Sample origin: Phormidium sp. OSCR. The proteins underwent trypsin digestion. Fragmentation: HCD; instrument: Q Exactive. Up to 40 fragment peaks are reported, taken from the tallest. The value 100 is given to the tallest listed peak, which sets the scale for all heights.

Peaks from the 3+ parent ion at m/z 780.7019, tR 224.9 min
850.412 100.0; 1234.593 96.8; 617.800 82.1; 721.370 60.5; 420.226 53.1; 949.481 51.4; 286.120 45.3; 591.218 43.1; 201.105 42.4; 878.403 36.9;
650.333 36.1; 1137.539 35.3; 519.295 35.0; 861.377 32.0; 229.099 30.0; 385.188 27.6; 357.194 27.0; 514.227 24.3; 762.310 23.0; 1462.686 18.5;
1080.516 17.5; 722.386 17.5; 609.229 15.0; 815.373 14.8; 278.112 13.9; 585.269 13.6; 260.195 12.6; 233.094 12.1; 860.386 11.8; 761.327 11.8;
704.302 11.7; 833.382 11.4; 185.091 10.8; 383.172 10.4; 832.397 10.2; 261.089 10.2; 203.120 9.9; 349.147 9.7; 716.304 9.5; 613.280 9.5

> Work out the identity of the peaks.
260.20 y2 | 420.23 y3 | 519.30 y4 | 650.33 y5 | 721.37 y6 | 850.41 y7 | 949.48 y8 | 1080.52 y9 | 1137.54 y10 | 1234.59 y11 | 617.80 y11++ | 1462.69 y13 | 261.09 b2 | 609.23 b5 | 878.40 b8 | 832.40 y7-H2O | 833.38 y7-NH3 | 591.22 b5-H2O | 704.30 b6-H2O | 761.33 b7-H2O | 762.31 b7-NH3 | 860.39 b8-H2O | 861.38 b8-NH3 | 233.09 a2 | 201.11 int PM-CO | 229.10 int PM | 278.11 int YN | 286.12 int MPG | 349.15 int YNA | 383.17 int PMPG | 385.19 int GVPM | 514.23 int PGMVE | 585.27 int PGMVEA | 613.28 int PMPGMV

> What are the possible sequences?
* EMYNALGVPMPGMVEAMVC(cam)LK, probability 99%

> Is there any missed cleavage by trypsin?
No, none.

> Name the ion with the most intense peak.
For m/z 850.412, the assignment is y7: the last 7 residues (EAMVCLK), charge 1+.

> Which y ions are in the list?
y2, y3, y4, y5, y6, y7, y8, y9, y10, y11 and y13.